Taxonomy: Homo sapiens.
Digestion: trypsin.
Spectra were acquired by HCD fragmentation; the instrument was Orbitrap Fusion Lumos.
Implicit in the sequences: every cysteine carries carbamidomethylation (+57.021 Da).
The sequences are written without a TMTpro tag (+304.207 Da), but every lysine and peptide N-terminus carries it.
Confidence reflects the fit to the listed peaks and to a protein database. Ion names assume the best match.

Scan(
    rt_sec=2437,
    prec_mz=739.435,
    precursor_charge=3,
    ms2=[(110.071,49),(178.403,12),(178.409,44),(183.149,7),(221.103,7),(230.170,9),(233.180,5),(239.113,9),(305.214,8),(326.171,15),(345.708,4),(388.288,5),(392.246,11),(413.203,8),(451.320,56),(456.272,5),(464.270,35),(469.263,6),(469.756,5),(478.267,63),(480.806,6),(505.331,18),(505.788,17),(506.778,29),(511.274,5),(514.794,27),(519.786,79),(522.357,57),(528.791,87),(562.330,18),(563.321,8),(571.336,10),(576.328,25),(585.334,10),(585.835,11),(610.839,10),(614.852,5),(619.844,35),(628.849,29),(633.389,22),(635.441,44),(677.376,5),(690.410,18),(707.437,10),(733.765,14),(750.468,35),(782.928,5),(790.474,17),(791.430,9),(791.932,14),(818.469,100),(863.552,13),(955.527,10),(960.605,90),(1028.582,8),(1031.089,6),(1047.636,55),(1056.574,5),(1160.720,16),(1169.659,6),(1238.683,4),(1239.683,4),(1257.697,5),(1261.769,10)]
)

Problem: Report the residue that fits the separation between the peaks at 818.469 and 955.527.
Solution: Between the peaks lies a gap of 137.058, matching histidine (H), for which the residue mass is 137.059.

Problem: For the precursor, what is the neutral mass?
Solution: 2215.283 Da, obtained as 3 × (m/z − 1.00728).

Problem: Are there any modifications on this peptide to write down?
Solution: No, nothing to report.

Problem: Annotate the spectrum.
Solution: imm H = 110.071, int. HT-H2O = 221.103, int. HT = 239.113, whole tag = 305.214, int. PLD = 326.171, b(1) = 392.246, int. SPLD = 413.203, y(1) = 451.320, b(6)-H2O²⁺ = 469.263, b(6)-NH3²⁺ = 469.756, b(6)²⁺ = 478.267, y(6)²⁺ = 480.806, b(2) = 505.331, b(7)-H2O²⁺ = 519.786, y(2) = 522.357, b(7)²⁺ = 528.791, b(8)-H2O²⁺ = 576.328, b(8)²⁺ = 585.334, b(8)²⁺ isotope = 585.835, b(9)-H2O²⁺ = 619.844, b(9)²⁺ = 628.849, b(3) = 633.389, y(3) = 635.441, b(10)²⁺ = 677.376, b(4) = 690.410, parent-NH3³⁺ = 733.765, y(4) = 750.468, a(5) = 790.474, b(12)²⁺ = 791.430, b(12)²⁺ isotope = 791.932, b(5) = 818.469, y(5) = 863.552, b(6) = 955.527, y(6) = 960.605, a(7) = 1028.582, y(7) = 1047.636, b(7) = 1056.574, y(8) = 1160.720, b(8) = 1169.659, b(9)-H2O = 1238.683, b(9)-H2O isotope = 1239.683, y(9) = 1261.769

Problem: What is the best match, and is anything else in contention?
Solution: SIQGQHTISPLDLAK - very strong, 99%

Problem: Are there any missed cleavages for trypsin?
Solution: No site was missed.

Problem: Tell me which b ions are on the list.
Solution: b1, b2, b3, b4, b5, b6, b7, b8, b9, b10 and b12.

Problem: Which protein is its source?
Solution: Poly(rC)-binding protein 1 (PCBP1, Q15365), residues 223 to 237.